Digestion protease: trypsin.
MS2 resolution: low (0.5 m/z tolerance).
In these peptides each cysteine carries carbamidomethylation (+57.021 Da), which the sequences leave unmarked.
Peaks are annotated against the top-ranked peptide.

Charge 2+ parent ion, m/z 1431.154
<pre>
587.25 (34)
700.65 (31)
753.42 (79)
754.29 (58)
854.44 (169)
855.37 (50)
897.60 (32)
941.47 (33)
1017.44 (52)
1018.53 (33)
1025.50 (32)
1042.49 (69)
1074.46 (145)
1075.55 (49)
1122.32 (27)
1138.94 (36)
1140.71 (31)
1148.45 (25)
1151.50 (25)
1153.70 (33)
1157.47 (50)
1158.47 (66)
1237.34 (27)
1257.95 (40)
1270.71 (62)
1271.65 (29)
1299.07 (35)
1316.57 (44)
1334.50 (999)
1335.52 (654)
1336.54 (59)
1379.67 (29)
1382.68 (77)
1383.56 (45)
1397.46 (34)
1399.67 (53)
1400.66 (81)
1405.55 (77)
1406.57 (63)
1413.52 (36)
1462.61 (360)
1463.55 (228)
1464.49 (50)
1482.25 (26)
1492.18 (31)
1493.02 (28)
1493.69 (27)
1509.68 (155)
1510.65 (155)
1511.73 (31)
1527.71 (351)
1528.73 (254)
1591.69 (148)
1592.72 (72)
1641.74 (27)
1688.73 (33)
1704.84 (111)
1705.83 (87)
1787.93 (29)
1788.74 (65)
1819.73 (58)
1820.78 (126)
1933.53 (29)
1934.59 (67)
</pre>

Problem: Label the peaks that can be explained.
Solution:
753.42	y6
854.44	y7
1017.44	y8
1074.46	y9
1237.34	y10
1334.50	y11
1405.55	y12
1462.61	y13
1591.69	y14
1704.84	y15
1819.73	y16
587.25	b5
1042.49	b9
1157.47	b10
1270.71	b11
1399.67	b12
1527.71	b14
1787.93	b16
1316.57	y11-H2O
1025.50	b9-NH3
1382.68	b12-NH3
1509.68	b14-H2O
855.37	y7 isotope
1018.53	y8 isotope
1075.55	y9 isotope
1271.65	b11 isotope
1335.52	y11 isotope
1383.56	b12-NH3 isotope
1406.57	y12 isotope
1463.55	y13 isotope
1528.73	b14 isotope
1592.72	y14 isotope
1705.83	y15 isotope

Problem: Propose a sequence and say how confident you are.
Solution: {"TDLQELNDLDLEGAPYGYTPFCSSR": 0.99}

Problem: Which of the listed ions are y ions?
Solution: y6, y7, y8, y9, y10, y11, y12, y13, y14, y15 and y16.

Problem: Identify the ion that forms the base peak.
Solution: m/z 1334.50 corresponds to y11, i.e. the last 11 residues (PYGYTPFCSSR), charge 1+.